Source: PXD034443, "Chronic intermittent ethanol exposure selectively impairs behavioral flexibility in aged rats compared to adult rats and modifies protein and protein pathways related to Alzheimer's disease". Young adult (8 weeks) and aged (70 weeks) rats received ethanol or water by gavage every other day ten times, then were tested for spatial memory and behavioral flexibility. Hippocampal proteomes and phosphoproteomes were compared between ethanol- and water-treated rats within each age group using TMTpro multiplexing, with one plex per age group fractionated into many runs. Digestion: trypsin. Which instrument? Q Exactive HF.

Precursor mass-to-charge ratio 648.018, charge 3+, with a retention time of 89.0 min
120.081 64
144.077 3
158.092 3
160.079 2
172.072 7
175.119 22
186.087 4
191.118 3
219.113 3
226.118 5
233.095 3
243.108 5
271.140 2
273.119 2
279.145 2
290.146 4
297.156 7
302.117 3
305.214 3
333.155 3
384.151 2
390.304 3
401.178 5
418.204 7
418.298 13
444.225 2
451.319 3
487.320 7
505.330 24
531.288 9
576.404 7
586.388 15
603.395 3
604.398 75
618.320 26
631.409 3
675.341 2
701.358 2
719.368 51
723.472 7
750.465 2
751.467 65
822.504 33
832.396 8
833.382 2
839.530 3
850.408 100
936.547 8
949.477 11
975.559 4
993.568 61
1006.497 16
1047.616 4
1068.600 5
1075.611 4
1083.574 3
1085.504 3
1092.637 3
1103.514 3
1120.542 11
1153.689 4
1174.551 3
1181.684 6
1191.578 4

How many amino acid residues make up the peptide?
Residues: 15.

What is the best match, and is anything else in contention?
- (tmtpro)-LSVFANGVMTSIQDR (firm)

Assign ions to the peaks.
120.081 -> imm F; 144.077 -> internal NG-CO; 158.092 -> y1-NH3; 172.072 -> internal NG; 175.119 -> y1; 186.087 -> internal AN; 191.118 -> internal FA-CO; 219.113 -> internal FA; 233.095 -> internal MT; 243.108 -> internal ANG; 271.140 -> internal NGV; 273.119 -> y2-NH3; 290.146 -> y2; 305.214 -> tag ion; 333.155 -> internal FAN; 390.304 -> a1; 401.178 -> y3-NH3; 418.204 -> y3; 418.298 -> b1; 487.320 -> b2-H2O; 505.330 -> b2; 531.288 -> y4; 576.404 -> a3; 586.388 -> b3-H2O; 604.398 -> b3; 618.320 -> y5; 701.358 -> y6-H2O; 719.368 -> y6; 723.472 -> a4; 751.467 -> b4; 822.504 -> b5; 832.396 -> y7-H2O; 833.382 -> y7-NH3; 850.408 -> y7; 936.547 -> b6; 949.477 -> y8; 975.559 -> b7-H2O; 993.568 -> b7; 1006.497 -> y9; 1075.611 -> b8-NH3; 1092.637 -> b8; 1103.514 -> y10-NH3; 1120.542 -> y10; 1174.551 -> y11-NH3; 1191.578 -> y11